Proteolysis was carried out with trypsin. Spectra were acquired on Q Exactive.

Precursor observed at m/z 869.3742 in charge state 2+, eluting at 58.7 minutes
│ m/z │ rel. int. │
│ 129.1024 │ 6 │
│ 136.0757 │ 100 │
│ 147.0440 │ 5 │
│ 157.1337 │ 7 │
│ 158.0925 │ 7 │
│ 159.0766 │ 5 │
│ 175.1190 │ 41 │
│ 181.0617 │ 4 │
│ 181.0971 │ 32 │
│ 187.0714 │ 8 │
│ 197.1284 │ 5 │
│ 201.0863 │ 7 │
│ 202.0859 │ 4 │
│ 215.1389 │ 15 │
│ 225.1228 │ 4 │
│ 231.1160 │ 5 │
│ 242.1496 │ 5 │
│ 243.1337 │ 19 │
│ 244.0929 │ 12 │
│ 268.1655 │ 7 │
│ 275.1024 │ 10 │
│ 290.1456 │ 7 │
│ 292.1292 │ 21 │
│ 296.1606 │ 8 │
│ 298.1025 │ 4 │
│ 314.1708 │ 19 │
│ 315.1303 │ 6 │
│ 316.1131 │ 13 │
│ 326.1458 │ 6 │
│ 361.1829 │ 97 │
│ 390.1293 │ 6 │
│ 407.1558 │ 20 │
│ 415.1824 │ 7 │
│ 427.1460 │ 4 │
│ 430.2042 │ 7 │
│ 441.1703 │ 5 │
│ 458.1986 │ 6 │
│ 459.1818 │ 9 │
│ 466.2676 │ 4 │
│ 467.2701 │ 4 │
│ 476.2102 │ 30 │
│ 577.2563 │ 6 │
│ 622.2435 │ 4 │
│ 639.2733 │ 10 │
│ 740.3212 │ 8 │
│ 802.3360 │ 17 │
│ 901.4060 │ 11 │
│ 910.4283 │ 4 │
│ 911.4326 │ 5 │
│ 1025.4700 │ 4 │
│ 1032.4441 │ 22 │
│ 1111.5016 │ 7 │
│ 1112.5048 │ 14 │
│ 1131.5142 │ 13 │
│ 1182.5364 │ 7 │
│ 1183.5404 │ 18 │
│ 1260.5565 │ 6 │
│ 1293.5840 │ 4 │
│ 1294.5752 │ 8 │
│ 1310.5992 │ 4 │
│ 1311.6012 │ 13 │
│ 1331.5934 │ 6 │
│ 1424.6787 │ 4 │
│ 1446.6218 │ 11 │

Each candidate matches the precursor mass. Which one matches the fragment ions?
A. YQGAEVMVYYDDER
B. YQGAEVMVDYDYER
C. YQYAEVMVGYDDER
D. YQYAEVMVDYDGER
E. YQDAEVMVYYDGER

The answer is E, YQDAEVMVYYDGER. b and y ions with a match: 3 for A, 3 for B, 3 for C, 6 for D and 13 for E.

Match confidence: 99%
Annotation: y1+ (175.1190), y3+ (361.1829), y4+ (476.2102), y5+ (639.2733), y6+ (802.3360), y7+ (901.4060), y8+ (1032.4441), y9+ (1131.5142), y10+ (1260.5565), y11+ (1331.5934), y12+ (1446.6218), b2+ (292.1292), b3+ (407.1558), y1-NH3+ (158.0925), y4-H2O+ (458.1986), y4-NH3+ (459.1818), y5-NH3+ (622.2435), b2-NH3+ (275.1024), b3-NH3+ (390.1293), int(DA-CO) (159.0766), int(DA) (187.0714), int(AE) (201.0863), int(VM) (231.1160), int(QD) (244.0929), int(DAE-H2O) (298.1025), int(QDA) (315.1303), int(DAE) (316.1131), int(DAEV) (415.1824), imm Y (136.0757)